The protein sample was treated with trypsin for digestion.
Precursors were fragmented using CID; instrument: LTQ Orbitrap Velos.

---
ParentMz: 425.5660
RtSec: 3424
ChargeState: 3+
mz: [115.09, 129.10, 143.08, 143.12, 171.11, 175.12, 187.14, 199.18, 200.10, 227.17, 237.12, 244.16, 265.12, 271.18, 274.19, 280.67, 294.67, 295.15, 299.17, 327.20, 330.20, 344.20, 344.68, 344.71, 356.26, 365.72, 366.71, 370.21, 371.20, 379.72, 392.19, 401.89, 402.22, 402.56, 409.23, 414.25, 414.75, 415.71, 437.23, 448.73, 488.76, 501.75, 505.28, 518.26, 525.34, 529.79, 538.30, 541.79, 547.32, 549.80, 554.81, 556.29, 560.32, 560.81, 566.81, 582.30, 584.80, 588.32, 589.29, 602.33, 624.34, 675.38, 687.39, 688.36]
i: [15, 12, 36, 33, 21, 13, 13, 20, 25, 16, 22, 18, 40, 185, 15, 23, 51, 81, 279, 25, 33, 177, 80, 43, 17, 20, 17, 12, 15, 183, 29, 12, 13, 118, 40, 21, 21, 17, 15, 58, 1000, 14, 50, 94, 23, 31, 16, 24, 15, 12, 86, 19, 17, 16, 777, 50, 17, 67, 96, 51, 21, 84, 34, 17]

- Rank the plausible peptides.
  AAGVPELQ[+0.9840]VPHR
Confidence: 0.90

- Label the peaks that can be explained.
  115.09: a2 | 143.08: b2 | 175.12: y1 | 200.10: b3 | 271.18: a4 | 295.15: y2-NH3 | 299.17: b4 | 401.89: y11+++ | 402.22: y11+++ M+1 | 409.23: y3 | 488.76: y8++ | 529.79: y9-NH3++ | 538.30: y9++ | 541.79: b11-H2O++ | 566.81: y10++ | 602.33: y11++